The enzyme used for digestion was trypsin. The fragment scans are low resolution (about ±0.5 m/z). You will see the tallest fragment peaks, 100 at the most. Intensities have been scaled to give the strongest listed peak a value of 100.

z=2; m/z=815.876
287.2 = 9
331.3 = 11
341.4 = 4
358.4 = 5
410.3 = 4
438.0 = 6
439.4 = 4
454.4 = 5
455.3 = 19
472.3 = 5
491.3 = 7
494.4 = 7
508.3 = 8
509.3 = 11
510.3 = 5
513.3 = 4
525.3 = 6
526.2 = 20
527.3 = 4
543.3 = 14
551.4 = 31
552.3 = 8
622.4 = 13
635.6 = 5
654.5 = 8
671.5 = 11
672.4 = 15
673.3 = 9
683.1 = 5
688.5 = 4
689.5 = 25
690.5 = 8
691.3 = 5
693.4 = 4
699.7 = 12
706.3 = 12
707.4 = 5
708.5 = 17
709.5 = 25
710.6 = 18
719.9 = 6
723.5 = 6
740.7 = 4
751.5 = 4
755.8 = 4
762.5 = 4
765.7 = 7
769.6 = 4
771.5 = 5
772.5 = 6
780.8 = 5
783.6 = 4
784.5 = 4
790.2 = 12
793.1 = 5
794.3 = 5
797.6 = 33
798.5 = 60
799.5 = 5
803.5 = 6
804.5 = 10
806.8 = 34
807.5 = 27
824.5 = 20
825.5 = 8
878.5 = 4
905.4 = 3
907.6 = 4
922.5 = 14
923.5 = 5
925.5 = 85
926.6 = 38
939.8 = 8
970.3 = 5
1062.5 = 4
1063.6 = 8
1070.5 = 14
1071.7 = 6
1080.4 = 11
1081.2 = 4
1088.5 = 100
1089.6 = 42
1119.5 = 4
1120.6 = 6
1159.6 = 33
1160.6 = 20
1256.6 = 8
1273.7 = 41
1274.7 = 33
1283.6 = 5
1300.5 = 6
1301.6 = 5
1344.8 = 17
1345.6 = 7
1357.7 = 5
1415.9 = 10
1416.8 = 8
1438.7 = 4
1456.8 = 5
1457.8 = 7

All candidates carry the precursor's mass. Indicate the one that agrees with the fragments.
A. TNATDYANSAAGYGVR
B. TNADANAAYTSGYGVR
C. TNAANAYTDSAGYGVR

Choice C (TNAANAYTDSAGYGVR). How many b and y ions match? 16 for A, 13 for B and 26 for C.

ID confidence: 0.99
Identified fragments: 287.2 b3, 331.3 y3, 358.4 b4, 455.3 b5-NH3, 472.3 b5, 494.4 y4, 525.3 b6-H2O, 526.2 b6-NH3, 527.3 b6-NH3 M+1, 543.3 b6, 551.4 y5, 552.3 y5 M+1, 622.4 y6, 688.5 b7-H2O, 689.5 b7-NH3, 690.5 b7-NH3 M+1, 706.3 b7, 707.4 b7 M+1, 708.5 y14²⁺, 709.5 y7, 806.8 precursor-H2O²⁺, 824.5 y8, 825.5 y8 M+1, 905.4 b9-NH3, 907.6 y9-H2O, 922.5 b9, 923.5 b9 M+1, 925.5 y9, 926.6 y9 M+1, 1062.5 b11-H2O, 1063.6 b11-NH3, 1070.5 y10-H2O, 1080.4 b11, 1088.5 y10, 1089.6 y10 M+1, 1119.5 b12-H2O, 1120.6 b12-NH3, 1159.6 y11, 1160.6 y11 M+1, 1256.6 y12-NH3, 1273.7 y12, 1274.7 y12 M+1, 1283.6 b13-NH3, 1300.5 b13, 1301.6 b13 M+1, 1344.8 y13, 1345.6 y13 M+1, 1357.7 b14, 1415.9 y14, 1416.8 y14 M+1, 1438.7 b15-H2O, 1456.8 b15